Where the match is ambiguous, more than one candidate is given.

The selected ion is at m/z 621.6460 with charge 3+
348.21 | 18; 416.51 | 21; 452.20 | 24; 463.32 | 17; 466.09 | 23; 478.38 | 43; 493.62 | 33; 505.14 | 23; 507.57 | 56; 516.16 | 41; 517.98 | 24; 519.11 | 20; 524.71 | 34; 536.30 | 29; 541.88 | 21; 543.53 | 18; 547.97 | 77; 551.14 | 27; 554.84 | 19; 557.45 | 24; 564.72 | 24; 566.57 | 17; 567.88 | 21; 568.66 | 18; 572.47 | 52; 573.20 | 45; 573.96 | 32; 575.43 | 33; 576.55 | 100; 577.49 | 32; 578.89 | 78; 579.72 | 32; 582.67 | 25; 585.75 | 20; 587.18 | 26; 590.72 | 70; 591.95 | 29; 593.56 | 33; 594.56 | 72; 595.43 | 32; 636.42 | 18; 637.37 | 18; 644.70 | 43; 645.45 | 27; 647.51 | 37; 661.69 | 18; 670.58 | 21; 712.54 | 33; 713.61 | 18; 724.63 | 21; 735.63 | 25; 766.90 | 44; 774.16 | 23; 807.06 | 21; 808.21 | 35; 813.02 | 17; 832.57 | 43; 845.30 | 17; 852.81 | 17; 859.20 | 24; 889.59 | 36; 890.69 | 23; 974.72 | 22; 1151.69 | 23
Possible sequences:
* RLGGQTVDM[Oxidation]GPVESSSVK (high)
Mods: oxidation on M9; Theoretical neutral mass: 1861.9204 Da; Mass error: -2.3 ppm; Backbone bonds with an ion: 7 of 17; From protein: Aspartate carbamoyltransferase (pyrB, A0A558G866); Location: 64-81; Precursor neutral mass: 1861.916 Da
Marked peaks: 507.57: y5, 636.42: y6, 735.63: y7, 832.57: y8, 889.59: y9, 1151.69: y11, 576.55: y11^2, 712.54: b7, 974.72: b9, 516.16: b10^2, 859.20: b17^2, 713.61: b7 iso1, 890.69: y9 iso1

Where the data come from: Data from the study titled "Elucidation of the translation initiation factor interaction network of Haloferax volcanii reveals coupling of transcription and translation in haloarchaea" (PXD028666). Sampled organism(s): Haloferax volcanii. Sample details: material: cytoplasmic extract, nickel affinity eluate; extract: His6-tag co-affinity isolation, tryptic digest. The sample was digested using trypsin. The instrument in this experiment was LTQ Orbitrap Velos; ions were fragmented by CID. Expect fragment mass errors of up to 0.5 m/z.